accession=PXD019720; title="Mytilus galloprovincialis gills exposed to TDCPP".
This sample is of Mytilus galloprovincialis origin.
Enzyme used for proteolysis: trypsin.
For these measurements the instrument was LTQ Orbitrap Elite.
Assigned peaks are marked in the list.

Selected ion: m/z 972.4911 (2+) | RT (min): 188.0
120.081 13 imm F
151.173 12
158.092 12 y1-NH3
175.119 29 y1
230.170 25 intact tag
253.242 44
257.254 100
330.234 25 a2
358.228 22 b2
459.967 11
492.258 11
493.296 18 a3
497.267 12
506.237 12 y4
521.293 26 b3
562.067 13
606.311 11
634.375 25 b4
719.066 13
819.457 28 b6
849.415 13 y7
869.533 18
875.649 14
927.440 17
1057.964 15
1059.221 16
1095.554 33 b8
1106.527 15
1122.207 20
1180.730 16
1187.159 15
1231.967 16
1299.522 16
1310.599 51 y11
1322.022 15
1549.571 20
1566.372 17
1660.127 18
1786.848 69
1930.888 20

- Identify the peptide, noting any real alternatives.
  1) [+229.1629]-GAYLANFETLEEAMR	99%

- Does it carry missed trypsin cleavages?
  Missed cleavages: none.

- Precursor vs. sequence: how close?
  theoretical_mz=972.4904; error=+0.8 ppm.